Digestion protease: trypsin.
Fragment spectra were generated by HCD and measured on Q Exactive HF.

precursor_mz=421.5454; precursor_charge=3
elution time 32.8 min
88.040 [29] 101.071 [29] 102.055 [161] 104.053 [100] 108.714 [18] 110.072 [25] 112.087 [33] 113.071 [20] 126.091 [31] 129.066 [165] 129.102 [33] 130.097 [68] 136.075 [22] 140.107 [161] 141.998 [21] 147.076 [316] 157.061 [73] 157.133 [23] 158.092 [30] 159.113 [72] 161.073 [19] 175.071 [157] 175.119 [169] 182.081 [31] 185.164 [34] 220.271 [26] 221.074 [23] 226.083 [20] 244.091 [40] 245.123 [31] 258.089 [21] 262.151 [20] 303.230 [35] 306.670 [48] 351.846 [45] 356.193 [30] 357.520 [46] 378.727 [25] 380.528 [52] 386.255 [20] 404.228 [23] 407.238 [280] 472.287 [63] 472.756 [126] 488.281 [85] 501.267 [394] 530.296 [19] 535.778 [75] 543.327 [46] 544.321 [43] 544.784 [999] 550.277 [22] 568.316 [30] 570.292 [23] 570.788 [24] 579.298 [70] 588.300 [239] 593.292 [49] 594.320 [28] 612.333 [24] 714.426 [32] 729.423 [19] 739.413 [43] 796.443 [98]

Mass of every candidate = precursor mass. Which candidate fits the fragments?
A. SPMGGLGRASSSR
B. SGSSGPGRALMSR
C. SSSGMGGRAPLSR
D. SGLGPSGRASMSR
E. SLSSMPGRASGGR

Answer: C (SSSGMGGRAPLSR).

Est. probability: 99%
What each peak is: 104.053 imm M, 112.087 imm R-17, 147.076 a2, 157.061 b2-18, 158.092 y1-17, 175.071 b2, 175.119 y1, 244.091 b3-18, 245.123 y2-17, 262.151 y2, 378.727 y7^2, 407.238 y8^2, 472.287 y4, 472.756 y9^2, 501.267 y10^2, 535.778 y11-18^2, 543.327 y5, 544.784 y11^2, 579.298 y12-18^2, 588.300 y12^2, 796.443 y8-17